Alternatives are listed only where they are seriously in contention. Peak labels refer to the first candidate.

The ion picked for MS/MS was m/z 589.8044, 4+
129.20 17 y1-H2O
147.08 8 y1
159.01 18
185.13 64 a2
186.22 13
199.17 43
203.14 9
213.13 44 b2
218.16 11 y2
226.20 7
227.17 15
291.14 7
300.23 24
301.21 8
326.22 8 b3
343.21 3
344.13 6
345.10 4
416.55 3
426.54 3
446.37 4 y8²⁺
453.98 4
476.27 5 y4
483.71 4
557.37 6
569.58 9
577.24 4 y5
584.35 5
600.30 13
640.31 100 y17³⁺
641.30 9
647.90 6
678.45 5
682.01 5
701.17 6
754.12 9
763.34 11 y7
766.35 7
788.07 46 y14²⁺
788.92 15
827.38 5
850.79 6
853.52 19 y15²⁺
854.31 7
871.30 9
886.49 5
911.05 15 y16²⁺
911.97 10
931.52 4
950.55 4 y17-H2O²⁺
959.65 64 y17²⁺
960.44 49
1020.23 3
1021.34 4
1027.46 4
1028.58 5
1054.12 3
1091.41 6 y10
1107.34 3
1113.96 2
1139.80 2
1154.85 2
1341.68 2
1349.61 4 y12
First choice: VILIPDMPKEEAEKDATEEAK (prob. 0.99)
Modified residues: none
Intensity explained: 53%
Backbone bonds with an ion: 14 of 20
Observed mass: 2355.188 Da
Residues the ladder does not order: V1-I2, P8-K9, A12-E13, D15-A16

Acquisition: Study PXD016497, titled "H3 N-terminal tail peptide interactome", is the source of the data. The sample analysed here came from Xenopus laevis. Recorded for this sample: material: egg extract; extract: biotinylated H3.3 N-terminal tail peptide pull-down, streptavidin beads. Digest: trypsin. Instrument = Orbitrap Fusion; fragmentation = HCD. Low-resolution MS/MS; allow 0.5 m/z on fragment masses.